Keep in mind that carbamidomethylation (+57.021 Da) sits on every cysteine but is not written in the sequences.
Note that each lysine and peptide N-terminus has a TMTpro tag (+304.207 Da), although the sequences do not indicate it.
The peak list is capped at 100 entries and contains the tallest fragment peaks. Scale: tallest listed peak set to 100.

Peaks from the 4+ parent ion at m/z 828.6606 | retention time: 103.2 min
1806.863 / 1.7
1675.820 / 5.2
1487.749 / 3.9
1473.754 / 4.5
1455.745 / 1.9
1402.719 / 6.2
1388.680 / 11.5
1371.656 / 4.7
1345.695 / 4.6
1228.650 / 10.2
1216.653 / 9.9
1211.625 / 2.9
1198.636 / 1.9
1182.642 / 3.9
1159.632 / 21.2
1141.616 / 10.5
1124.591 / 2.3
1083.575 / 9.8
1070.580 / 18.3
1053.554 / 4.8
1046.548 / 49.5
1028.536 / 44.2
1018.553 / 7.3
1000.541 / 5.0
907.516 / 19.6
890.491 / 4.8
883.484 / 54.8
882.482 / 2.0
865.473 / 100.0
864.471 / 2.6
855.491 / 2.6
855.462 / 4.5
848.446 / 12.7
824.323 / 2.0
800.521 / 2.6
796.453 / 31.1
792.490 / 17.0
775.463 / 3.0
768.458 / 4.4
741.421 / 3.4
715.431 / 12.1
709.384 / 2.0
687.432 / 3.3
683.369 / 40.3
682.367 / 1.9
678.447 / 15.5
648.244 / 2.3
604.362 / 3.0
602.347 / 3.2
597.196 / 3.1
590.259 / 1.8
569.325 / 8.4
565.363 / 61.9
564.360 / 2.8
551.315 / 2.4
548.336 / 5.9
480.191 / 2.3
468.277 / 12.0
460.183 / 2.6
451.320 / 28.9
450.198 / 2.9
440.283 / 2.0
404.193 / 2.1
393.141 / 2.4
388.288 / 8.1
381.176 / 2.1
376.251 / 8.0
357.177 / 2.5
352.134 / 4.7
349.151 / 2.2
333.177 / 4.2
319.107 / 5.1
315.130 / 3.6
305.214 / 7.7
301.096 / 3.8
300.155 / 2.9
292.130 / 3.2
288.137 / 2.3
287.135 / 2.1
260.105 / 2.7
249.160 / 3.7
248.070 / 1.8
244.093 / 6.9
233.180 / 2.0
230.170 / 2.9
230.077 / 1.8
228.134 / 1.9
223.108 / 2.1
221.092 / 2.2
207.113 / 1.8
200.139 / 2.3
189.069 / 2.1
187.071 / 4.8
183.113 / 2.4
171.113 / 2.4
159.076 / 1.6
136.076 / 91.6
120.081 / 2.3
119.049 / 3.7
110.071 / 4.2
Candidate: YTNLSYIGEGAYGMVCSAYDNLNK (confidence 99%)
Modified residues: only the fixed ones
Molecular formula: C134[13C]14H225N31[15N]4O46S2
Bond coverage: 22 of 23
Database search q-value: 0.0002
From protein: Mitogen-activated protein kinase 1 (Mapk1, P63086)
Position in protein: 23-46
Measured neutral mass: 3310.613 Da
Ions assigned: 136.076 = imm. Y; 159.076 = int SA; 171.113 = int IG; 187.071 = int GE; 189.069 = int GM; 200.139 = int NL-CO; 221.092 = int YG; 228.134 = int NL; 230.077 = int DN; 244.093 = int GEG; 248.070 = int CS; 260.105 = int VC; 288.137 = int GMV; 292.130 = int GAY; 300.155 = int IGE; 301.096 = int CSA-H2O; 305.214 = whole tag; 315.130 = int GEGA; 319.107 = int CSA; 349.151 = int GAYG; 352.134 = int YGM; 357.177 = int IGEG; 393.141 = int YDN; 440.283 = a(1); 451.320 = y(1); 468.277 = b(1); 548.336 = y(2)-NH3; 551.315 = b(2)-H2O; 565.363 = y(2); 569.325 = b(2); 678.447 = y(3); 683.369 = b(3); 768.458 = a(4); 775.463 = y(4)-NH3; 792.490 = y(4); 796.453 = b(4); 855.491 = a(5); 865.473 = b(5)-H2O; 883.484 = b(5); 890.491 = y(5)-NH3; 907.516 = y(5); 1018.553 = a(6); 1028.536 = b(6)-H2O; 1046.548 = b(6); 1053.554 = y(6)-NH3; 1070.580 = y(6); 1124.591 = y(7)-NH3; 1141.616 = y(7); 1159.632 = b(7); 1198.636 = b(8)-H2O; 1211.625 = y(8)-NH3; 1216.653 = b(8); 1228.650 = y(8); 1345.695 = b(9); 1371.656 = y(9)-NH3; 1388.680 = y(9); 1402.719 = b(10); 1455.745 = b(11)-H2O; 1473.754 = b(11); 1487.749 = y(10); 1675.820 = y(12); 1806.863 = b(14)-H2O

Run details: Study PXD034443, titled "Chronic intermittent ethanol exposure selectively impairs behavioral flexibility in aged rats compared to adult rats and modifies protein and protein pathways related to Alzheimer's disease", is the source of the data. The sample was obtained from Rattus norvegicus. Sample conditions: material: hippocampus; time: young adult (8 weeks old at start); tmt mix: ethanol gavage and water gavage rats; fraction: 8. The protein sample was treated with trypsin for digestion. Measurements were performed with Q Exactive HF as the instrument.